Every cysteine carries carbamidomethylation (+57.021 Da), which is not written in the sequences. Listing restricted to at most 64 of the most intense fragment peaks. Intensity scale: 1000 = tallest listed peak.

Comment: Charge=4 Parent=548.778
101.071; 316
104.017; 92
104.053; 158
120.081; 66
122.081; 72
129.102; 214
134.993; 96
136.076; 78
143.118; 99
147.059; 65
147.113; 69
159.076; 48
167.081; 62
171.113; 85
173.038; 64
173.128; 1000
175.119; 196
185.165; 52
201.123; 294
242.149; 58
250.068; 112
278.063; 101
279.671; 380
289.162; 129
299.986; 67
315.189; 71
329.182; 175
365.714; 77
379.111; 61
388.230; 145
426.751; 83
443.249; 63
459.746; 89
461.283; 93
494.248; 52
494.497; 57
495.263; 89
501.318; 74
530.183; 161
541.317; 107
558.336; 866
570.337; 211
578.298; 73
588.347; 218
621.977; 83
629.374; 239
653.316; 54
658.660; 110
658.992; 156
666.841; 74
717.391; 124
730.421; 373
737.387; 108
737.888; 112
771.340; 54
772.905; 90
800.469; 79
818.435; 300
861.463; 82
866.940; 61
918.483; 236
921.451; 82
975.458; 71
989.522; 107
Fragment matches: 101.071 is immonium Q, 104.053 is immonium M, 159.076 is int GT, 173.128 is a2+, 175.119 is y1+, 201.123 is b2+, 242.149 is int LQ, 279.671 is y5++, 315.189 is y6++, 329.182 is b3+, 365.714 is y7++, 459.746 is y9++, 461.283 is y4+, 495.263 is y10++, 558.336 is y5+, 578.298 is y18+++, 621.977 is y19+++, 629.374 is y6+, 666.841 is y14++, 730.421 is y7+, 861.463 is y8+, 866.940 is y18++, 918.483 is y9+, 989.522 is y10+
Candidate sequences:
- SLQMGTNKGASQAGMTAPGTKR (near certain, 99%)
Elemental formula: C88H154N30O31S2 | Theoretical neutral mass: 2191.0838 Da | Cleavages seen: 12 of 21 | Protein: Calponin-1 (CNN1, P51911) | Location: 205-226 | Observed mass: 2191.083 Da | Residues whose order the peaks leave open: S1-L2, G5-K8, G9-Q12, G19-K21

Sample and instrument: Material from Homo sapiens was analysed. The peptide ions were fragmented by HCD.